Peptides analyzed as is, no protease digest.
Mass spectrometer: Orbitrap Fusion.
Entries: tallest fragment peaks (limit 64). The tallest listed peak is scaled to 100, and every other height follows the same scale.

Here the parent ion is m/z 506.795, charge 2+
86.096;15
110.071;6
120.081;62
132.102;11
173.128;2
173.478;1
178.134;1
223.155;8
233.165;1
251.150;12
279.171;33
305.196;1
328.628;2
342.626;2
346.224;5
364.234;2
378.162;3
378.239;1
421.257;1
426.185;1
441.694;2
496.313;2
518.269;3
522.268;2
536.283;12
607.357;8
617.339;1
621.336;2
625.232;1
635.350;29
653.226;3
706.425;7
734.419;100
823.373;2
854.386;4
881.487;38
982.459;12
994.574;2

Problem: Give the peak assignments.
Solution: {"132.102": "y1", "279.171": "y2", "378.239": "y3", "251.150": "b2", "364.234": "b3", "421.257": "b4", "536.283": "b5", "635.350": "b6", "734.419": "b7", "881.487": "b8", "346.224": "b3-18", "518.269": "b5-18", "617.339": "b6-18", "223.155": "a2", "607.357": "a6", "706.425": "a7", "86.096": "immonium L/I", "110.071": "immonium H", "120.081": "immonium F"}

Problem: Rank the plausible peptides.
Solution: HLLGDVVFL, firm

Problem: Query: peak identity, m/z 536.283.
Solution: At m/z 536.283 the ion is b5, which denotes the first 5 residues (HLLGD), charge 1+.

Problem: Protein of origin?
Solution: Mitochondrial carrier homolog 1 (MTCH1, Q9NZJ7), residues 259 to 267.